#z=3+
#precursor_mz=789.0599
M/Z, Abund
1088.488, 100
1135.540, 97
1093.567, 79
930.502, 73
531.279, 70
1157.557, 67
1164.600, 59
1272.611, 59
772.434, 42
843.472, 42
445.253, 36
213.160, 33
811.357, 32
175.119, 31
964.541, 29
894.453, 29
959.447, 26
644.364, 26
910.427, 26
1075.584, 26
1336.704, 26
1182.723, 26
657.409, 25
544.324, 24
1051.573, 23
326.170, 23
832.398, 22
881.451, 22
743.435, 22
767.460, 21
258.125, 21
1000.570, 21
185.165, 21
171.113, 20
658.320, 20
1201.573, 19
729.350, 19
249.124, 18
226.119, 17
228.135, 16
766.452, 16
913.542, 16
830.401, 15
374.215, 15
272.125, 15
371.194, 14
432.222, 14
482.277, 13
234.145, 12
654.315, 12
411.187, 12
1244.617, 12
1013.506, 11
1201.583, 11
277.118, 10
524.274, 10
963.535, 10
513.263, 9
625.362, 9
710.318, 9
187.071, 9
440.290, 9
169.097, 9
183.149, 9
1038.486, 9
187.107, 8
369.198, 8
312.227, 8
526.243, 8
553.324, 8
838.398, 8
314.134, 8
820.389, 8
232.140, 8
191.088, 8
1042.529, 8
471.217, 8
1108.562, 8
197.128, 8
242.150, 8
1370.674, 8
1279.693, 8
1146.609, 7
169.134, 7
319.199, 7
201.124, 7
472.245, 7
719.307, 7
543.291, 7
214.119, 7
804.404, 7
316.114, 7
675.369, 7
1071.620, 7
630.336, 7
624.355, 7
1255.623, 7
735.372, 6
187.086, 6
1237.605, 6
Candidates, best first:
#1 SRDLADATEELAYSADLVAAQR	0.99
Mods: none | Calculated monoisotopic mass: 2364.1557 Da | Bond coverage: 16 of 21 | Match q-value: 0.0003 | Protein: ATP synthase subunit delta (atpH, A0ABY3YYH3) | Location: 92-113 | Residues the ladder does not order: S1-A5, A20-Q21
Assigned peaks: b10+ (1088.488), y10+ (1093.567), y9+ (930.502), y11+ (1164.600), b12+ (1272.611), y7+ (772.434), y8+ (843.472), y4+ (445.253), y1+ (175.119), b9+ (959.447), y6+ (657.409), y5+ (544.324), b6+ (658.320), b11+ (1201.573), b7+ (729.350), b8+ (830.401), y3+ (374.215), LADA internal (371.194), a12+ (1244.617), b9-H2O++ (471.217), VAA internal (242.150), b5+ (543.291), y12-H2O++ (630.336)

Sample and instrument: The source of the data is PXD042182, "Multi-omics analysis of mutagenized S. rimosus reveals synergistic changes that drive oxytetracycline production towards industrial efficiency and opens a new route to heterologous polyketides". Species sampled: Streptomyces rimosus subsp. rimosus. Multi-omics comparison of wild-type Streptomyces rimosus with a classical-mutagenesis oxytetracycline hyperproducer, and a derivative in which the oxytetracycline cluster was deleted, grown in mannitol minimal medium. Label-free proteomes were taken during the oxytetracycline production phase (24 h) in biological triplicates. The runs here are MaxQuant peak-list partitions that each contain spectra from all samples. Sample conditions: material: cells. The proteins had been digested by trypsin. The instrument in this experiment was Q Exactive HF. Multiply charged fragments may be listed at their singly charged m/z, since the data were charge-deconvoluted.